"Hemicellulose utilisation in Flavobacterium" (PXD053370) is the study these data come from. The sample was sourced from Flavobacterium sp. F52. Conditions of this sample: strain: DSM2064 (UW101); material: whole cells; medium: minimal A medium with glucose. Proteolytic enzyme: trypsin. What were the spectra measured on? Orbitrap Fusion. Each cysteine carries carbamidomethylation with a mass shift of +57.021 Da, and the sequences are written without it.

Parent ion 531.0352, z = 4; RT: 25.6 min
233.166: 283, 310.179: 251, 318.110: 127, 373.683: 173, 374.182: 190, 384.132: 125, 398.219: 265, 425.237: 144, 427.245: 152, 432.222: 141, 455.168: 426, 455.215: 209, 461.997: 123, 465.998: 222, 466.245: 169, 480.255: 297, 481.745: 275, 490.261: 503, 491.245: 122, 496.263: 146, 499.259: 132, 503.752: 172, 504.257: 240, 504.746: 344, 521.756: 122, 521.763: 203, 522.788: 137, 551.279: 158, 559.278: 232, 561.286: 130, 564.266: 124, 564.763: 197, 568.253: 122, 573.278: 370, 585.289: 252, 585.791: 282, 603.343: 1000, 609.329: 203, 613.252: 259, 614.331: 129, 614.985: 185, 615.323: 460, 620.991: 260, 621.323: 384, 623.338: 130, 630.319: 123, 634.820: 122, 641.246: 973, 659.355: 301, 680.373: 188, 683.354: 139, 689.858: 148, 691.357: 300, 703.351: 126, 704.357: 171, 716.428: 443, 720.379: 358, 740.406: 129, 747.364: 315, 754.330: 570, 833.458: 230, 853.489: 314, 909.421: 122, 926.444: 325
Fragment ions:
- 490.261: y4
- 603.343: y5
- 716.428: y6
- 853.489: y7
- 427.245: y7(2+)
- 691.357: y11(2+)
- 620.991: y15(3+)
- 465.998: y15(4+)
- 398.219: b3
- 499.259: b4
- 740.406: b6
- 503.752: b8(2+)
- 585.289: b9(2+)
- 634.820: b10(2+)
- 703.351: b11(2+)
- 614.331: y10-NH3(2+)
- 233.166: a2
- 480.255: internal HTIQ
- 466.245: y15(4+) iso1
- 585.791: b9(2+) iso1
- 621.323: y15(3+) iso1
Best match: FIHTIQHEYVHILNQTK
Confidence: 99%
Modified residues: none; Precursor error: -2.4 ppm; Intensity explained: 37%; Bonds covered: 10 of 16; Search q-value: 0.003; Source protein: Substrate import-associated zinc metallohydrolase lipoprotein (BB050_03801, A0AAC9GJR1); Location: 157-173